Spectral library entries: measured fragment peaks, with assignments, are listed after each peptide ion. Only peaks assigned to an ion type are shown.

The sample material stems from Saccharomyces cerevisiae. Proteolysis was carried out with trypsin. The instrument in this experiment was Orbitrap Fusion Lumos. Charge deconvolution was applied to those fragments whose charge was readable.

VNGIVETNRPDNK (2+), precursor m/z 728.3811
214.1187 12 b2
253.1299 5 b3-H2O
261.1556 15 y2
271.1403 46 b3
285.1562 11 internal NGI
356.2298 9 a4
367.1987 4 b4-NH3
384.2245 11 b4
473.2370 7 y4
536.7729 8 y9²⁺
589.2974 10 b11-H2O²⁺
593.3111 5 y10²⁺
621.8268 11 y11²⁺
629.3373 5 y5
719.3778 8 p-H2O²⁺
719.8713 9 p-NH3²⁺
743.3875 4 y6
844.4282 25 y7
955.4602 5 y8-H2O
956.4454 6 y8-NH3
973.4715 59 y8
983.5306 6 b9
1054.5277 5 y9-H2O
1055.5131 11 y9-NH3
1072.5400 100 y9
1185.6248 8 y10
1195.6102 15 b11
1242.6450 27 y11
1309.6500 4 b12
1356.6886 20 y12
1455.7531 55 p
ID confidence: 99%

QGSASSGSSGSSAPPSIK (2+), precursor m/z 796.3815
186.0875 4 b2
255.1089 7 b3-H2O
256.0928 8 b3-NH3
273.1187 4 b3
282.1444 3 internal PPS
326.1461 9 b4-H2O
327.1306 8 b4-NH3
347.2294 5 y3
395.2288 4 internal PPSI
414.1627 8 b5-NH3
444.2823 11 y4
541.3347 100 y5
612.3739 10 y6
699.4059 5 y7
786.4348 4 y8
843.4538 11 y9
930.4888 19 y10
962.3745 3 b12-H2O
1017.5215 16 y11
1033.4177 9 b13-H2O
1074.5435 28 y12
1143.5594 4 y13-H2O
1161.5753 26 y13
1248.6072 25 y14
1319.6445 11 y15
1406.6829 5 y16
ID confidence: 99%

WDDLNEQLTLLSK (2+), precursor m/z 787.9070
187.1444 7 internal LT-CO
201.1237 13 internal LS
215.1394 10 internal LT
216.1347 10 y2-H2O
234.1453 55 y2
244.0931 8 internal NE
274.1197 7 a2
302.1142 22 b2
347.2296 37 y3
372.1529 9 internal NEQ
417.1416 56 b3
460.3143 29 y4
472.2061 8 internal DLNE
485.2383 8 internal LNEQ
561.3622 49 y5
627.2417 14 b5-NH3
674.4465 36 y6
756.2858 17 b6-NH3
785.4802 16 y7-NH3
802.5049 39 y7
884.3430 7 b7-NH3
913.5365 13 y8-H2O
931.5479 49 y8
1028.5673 19 y9-NH3
1045.5913 100 y9
1158.6750 30 y10
1256.6813 9 y11-NH3
1273.7024 57 y11
1371.7094 7 y12-NH3
1388.7281 52 y12
ID confidence: 99%

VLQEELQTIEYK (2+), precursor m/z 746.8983
185.1649 73 a2
197.1288 9 internal TI-H2O
212.1035 6 internal QT-H2O
213.1598 31 b2
215.1388 14 internal TI
225.1234 9 internal EL-H2O
230.1135 9 internal QT
242.1501 23 internal LQ
243.1339 10 internal EL
258.1088 16 internal QE
310.1767 46 y2
326.1716 6 internal TIE-H2O
341.2185 16 b3
343.1985 5 internal LQT
344.1820 5 internal TIE
369.1407 7 internal QEE-H2O
371.1939 12 internal LQE
387.1519 12 internal QEE
421.2090 27 y3-H2O
439.2191 22 y3
472.2380 6 internal ELQT
500.2359 6 internal LQEE
552.3041 22 y4
653.3511 53 y5
763.3982 10 y6-H2O
764.3838 21 y6-NH3
781.4102 34 y6
894.4940 53 y7
1005.5259 8 y8-H2O
1023.5358 60 y8
1134.5657 12 y9-H2O
1152.5800 100 y9
1262.6285 81 y10-H2O
1263.6135 44 y10-NH3
1280.6406 52 y10
ID confidence: 99%

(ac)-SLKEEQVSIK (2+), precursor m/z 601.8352
201.1236 4 internal SI
215.1392 4 a2
225.1238 5 b2-H2O
242.1866 8 y2-H2O
243.1343 3 b2
258.1088 4 internal EQ
260.1973 11 y2
347.2296 17 y3
353.2194 2 b3-H2O
369.1416 3 internal EEQ-H2O
371.2301 2 b3
387.1518 4 internal EEQ
446.2984 6 y4
463.2355 2 b8-H2O²⁺
472.2580 3 y8-NH3²⁺
482.2617 5 b4-H2O
486.2212 3 internal EEQV
500.2726 8 b4
574.3568 6 y5
629.3160 5 b5
703.4003 20 y6
740.3498 2 b6-NH3
757.3741 9 b6
814.4316 12 y7-H2O
832.4432 66 y7
856.4446 5 b7
925.4626 9 b8-H2O
943.4796 6 b8
960.5377 50 y8
1073.6221 13 y9
1202.6659 100 p
ID confidence: 99%